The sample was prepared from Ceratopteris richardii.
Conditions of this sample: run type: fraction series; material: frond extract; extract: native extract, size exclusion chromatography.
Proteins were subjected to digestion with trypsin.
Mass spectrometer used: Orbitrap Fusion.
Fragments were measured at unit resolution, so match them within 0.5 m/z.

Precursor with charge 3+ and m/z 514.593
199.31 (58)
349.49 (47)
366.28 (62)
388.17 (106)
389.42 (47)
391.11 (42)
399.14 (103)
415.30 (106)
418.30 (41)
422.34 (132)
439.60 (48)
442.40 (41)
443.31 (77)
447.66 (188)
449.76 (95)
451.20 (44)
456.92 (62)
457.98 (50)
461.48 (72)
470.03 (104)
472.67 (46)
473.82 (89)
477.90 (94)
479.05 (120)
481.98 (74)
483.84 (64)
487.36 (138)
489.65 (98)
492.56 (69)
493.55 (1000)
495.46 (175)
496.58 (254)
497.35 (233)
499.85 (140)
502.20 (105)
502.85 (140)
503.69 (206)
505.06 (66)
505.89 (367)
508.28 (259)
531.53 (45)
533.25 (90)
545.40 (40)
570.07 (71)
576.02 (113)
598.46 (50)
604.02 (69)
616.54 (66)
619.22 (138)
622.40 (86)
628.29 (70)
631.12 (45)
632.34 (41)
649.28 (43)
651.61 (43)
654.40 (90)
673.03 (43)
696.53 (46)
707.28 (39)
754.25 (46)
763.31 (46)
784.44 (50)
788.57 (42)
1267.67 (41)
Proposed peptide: SM[Oxidation]REEGGYEVIKK
Probability correct: 99%
Lower-ranked matches: -
Modifications: oxidation on M2; Intensity explained: 16%; Cleavages seen: 8 of 12; Residues the ladder does not order: S1-M2
Fragment ions: y3 388.17, y4 487.36, y5 616.54, y8++ 447.66, y11++ 654.40, b3 391.11, b5 649.28, b7 763.31, b11 1267.67, y5-H2O 598.46, y9-H2O++ 502.85, b4-H2O 502.20